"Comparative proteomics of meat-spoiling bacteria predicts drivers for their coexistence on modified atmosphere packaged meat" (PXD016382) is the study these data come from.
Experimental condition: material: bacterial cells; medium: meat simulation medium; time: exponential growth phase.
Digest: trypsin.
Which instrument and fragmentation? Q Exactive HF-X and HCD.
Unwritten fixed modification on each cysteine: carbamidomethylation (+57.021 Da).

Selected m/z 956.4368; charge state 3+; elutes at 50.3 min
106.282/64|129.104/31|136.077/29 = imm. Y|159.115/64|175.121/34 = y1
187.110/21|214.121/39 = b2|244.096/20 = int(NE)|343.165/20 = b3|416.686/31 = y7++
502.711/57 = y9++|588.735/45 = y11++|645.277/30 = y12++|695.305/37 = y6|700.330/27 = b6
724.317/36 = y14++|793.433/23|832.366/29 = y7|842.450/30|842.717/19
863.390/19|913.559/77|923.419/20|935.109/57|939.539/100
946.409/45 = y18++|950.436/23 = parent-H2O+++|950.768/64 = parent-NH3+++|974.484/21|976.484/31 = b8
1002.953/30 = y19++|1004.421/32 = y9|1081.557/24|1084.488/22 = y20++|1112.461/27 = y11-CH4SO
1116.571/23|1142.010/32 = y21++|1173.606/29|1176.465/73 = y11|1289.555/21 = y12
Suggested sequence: VNENKDYLSELDSAIGDGDHGMNM[Oxidation]AR
Assignment confidence: 0.45
Also possible: VNENKDYLSELDSAIGDGDHGM[Oxidation]NMAR, 0.40
Protein match: phosphoenolpyruvate--glycerone phosphotransferase (dhaL, A0AAW9K7H3); Organism: Carnobacterium maltaromaticum